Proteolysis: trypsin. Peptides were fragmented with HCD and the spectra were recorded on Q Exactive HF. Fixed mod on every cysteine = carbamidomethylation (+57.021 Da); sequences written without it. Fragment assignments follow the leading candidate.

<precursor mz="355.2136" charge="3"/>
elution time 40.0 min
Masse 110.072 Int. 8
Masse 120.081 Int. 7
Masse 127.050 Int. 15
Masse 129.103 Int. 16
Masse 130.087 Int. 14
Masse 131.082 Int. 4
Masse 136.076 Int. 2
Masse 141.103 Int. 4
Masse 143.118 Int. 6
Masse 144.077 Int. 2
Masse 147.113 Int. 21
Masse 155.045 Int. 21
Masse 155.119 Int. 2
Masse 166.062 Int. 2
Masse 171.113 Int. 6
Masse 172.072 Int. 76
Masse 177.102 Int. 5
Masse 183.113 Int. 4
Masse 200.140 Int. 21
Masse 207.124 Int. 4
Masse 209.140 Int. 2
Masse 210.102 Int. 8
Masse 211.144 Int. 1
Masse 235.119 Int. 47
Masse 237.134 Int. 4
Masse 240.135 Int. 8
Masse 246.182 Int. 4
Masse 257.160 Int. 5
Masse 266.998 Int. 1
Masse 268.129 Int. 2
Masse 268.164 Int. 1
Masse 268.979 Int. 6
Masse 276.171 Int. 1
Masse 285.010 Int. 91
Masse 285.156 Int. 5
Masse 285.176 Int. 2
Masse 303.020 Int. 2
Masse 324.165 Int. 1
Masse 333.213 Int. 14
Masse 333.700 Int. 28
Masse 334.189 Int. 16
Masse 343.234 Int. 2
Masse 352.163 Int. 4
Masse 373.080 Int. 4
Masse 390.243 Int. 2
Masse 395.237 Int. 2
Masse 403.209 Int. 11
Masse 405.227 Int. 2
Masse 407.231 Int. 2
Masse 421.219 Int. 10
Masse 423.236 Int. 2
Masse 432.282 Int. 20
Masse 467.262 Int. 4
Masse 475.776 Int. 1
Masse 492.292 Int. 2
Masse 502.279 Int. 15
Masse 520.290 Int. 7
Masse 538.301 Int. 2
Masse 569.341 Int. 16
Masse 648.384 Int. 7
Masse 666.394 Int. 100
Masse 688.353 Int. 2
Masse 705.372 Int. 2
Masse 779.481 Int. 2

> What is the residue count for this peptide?
Length: 10 residues.

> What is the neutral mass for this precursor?
In daltons, 1062.619, from (m/z − 1.00728) × 3.

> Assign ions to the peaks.
147.113: y1, 246.182: y2, 333.213: y3, 432.282: y4, 569.341: y5, 285.176: y5 2+, 666.394: y6, 333.700: y6 2+, 779.481: y7, 390.243: y7 2+, 475.776: y9 2+, 171.113: b2, 285.156: b3, 129.103: y1-H2O, 130.087: y1-NH3, 276.171: y5-H2O 2+, 648.384: y6-H2O, 467.262: y9-NH3 2+, 268.129: b3-NH3, 143.118: a2, 257.160: a3, 324.165: internal HVS, 334.189: internal PHV, 421.219: internal PHVS, 423.236: internal HVSV, 520.290: internal PHVSV, 110.072: H immonium

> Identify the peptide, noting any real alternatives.
LGNIPHVSVK, very high, 99%

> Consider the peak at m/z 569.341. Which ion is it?
The peak at m/z 569.341 is y5: the last 5 residues (HVSVK), charge 1+.